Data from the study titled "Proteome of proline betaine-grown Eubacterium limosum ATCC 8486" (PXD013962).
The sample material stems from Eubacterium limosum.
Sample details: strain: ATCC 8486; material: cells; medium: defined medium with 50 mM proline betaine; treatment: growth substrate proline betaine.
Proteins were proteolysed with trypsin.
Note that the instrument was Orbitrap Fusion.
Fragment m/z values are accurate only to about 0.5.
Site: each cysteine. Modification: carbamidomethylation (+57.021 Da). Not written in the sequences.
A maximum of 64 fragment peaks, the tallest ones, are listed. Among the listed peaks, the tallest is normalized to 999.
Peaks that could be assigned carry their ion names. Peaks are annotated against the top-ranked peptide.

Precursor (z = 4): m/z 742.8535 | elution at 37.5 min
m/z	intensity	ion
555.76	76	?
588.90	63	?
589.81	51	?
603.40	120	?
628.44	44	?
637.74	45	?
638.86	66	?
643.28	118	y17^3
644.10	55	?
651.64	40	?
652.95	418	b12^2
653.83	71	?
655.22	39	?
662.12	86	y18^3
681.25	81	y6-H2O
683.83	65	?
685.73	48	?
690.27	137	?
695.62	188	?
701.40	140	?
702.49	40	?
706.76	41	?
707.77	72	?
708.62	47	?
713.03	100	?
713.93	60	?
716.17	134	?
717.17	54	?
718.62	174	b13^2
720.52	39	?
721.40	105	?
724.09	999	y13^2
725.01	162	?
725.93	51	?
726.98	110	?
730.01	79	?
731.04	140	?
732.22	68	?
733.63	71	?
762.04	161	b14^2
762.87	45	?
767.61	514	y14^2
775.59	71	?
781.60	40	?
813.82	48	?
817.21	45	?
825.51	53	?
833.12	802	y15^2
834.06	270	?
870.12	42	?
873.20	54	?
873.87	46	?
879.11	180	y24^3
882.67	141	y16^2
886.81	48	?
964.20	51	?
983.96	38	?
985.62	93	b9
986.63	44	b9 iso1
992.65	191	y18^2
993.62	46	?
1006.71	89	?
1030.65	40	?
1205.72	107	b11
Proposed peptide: GYNPVNQIVGYVMSGDPTYITSHNDAR [99%]
Modifications: none
Calculated mass: 2967.3821 Da
Precursor error: +0.9 ppm
Intensity explained: 53%
Neutral mass: 2967.385 Da